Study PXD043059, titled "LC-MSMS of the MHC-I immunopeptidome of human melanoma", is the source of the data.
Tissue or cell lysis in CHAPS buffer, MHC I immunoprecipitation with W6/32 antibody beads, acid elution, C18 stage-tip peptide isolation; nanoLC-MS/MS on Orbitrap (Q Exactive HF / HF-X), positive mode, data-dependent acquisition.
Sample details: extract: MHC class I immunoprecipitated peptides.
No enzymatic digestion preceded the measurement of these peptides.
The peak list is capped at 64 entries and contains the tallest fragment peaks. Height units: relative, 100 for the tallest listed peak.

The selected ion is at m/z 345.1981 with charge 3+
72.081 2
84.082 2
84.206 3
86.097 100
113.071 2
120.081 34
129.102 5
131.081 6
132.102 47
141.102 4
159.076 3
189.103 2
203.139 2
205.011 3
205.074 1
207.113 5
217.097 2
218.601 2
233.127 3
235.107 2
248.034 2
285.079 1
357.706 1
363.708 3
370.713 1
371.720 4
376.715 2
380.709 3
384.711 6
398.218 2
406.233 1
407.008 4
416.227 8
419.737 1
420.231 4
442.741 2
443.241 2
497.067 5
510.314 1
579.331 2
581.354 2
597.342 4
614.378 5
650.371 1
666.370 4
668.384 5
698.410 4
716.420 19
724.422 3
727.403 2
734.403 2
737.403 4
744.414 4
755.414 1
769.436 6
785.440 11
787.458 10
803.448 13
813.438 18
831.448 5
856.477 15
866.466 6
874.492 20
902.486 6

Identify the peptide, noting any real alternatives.
APRKGSFSAL
Est. probability: 99%

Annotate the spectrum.
132.102 [y1], 203.139 [y2], 510.314 [b5], 597.342 [b6], 744.414 [b7], 831.448 [b8], 416.227 [b8++], 902.486 [b9], 579.331 [b6-H2O], 363.708 [b7-H2O++], 813.438 [b8-H2O], 442.741 [b9-H2O++], 141.102 [a2], 716.420 [a7], 803.448 [a8], 874.492 [a9], 131.081 [int SA-CO], 159.076 [int SA], 207.113 [int SF-CO], 217.097 [int SF-H2O], 235.107 [int SF], 84.082 [K-NH3 immonium], 86.097 [L/I immonium], 120.081 [F immonium]

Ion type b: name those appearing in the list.
b5, b6, b7, b8 and b9.

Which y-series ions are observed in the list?
y1 and y2.

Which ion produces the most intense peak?
The peak at m/z 86.097 comes from L/I immonium, that is, the immonium ion of leucine or isoleucine.